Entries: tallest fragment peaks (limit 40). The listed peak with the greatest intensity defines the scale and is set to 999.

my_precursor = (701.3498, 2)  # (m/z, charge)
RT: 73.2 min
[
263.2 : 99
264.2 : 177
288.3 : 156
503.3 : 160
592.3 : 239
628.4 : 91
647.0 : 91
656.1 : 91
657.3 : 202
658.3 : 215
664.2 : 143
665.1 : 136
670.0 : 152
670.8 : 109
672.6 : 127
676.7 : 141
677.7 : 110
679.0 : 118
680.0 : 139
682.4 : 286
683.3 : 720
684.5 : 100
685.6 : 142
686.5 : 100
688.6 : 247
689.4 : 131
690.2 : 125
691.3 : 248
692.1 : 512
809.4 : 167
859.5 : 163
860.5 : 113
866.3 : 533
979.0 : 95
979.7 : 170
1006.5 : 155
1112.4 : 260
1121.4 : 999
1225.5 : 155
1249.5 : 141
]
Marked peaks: y2-18 at 263.2, y10^2 at 592.3, y5 at 672.6, parent-18^2 at 692.1, y6 at 809.4, y7 at 866.3, y8 at 979.7, b9 at 1006.5, b10 at 1121.4, b11 at 1249.5
Peptide: SMGFIGHYLDQK[Label:13C(6)]
Chance of being right: 0.99
Elemental formula: C57[13C]6H94N16O18S; Mass error: -0.3 ppm; Share of listed intensity explained: 38%; Backbone bonds with an ion: 8 of 11; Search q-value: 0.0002; From protein: ATP-citrate synthase (Acly, Q91V92); Position in protein: 1056-1067; Measured neutral mass: 1400.685 Da

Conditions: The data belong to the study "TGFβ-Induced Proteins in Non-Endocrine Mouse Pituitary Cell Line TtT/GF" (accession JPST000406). The sample was obtained from Mus musculus. Experimental condition: strain: TtT/GF; material: cultured cells; silac mix: vehicle (light) and TGFβ (heavy); fraction: fraction 14. Digestion: trypsin. Spectrometer: LTQ Orbitrap. Expect fragment mass errors of up to 0.5 m/z.